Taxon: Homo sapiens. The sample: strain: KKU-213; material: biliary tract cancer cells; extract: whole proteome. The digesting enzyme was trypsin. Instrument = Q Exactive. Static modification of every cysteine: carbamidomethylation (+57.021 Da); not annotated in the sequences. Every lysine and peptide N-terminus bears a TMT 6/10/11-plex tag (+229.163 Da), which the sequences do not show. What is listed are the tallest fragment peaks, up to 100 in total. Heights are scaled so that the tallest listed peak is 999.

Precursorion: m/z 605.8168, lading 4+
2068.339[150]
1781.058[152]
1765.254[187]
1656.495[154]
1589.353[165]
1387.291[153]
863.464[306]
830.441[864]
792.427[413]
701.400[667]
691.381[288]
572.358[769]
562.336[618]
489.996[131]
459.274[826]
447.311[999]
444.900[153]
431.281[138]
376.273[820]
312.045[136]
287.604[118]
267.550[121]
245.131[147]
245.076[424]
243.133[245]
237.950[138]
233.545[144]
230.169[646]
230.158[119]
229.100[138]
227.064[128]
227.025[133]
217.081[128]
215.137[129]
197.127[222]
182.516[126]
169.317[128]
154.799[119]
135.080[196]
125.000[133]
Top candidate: TQLEELEDELQATEDAK, probability 99%
PTMs: only the fixed ones
Monoisotopic mass: 2419.2372 Da
Backbone bonds with an ion: 10 of 16
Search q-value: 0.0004
Observed mass: 2419.238 Da
Interpreted peaks:
  215.137 internal LE-CO
  217.081 internal ED-CO
  227.064 internal ED-H2O
  230.169 cleaved tag
  243.133 internal LE
  245.076 internal ED
  376.273 y1
  431.281 a2
  447.311 y2
  459.274 b2
  562.336 y3
  572.358 b3
  691.381 y4
  701.400 b4
  792.427 y5
  830.441 b5
  863.464 y6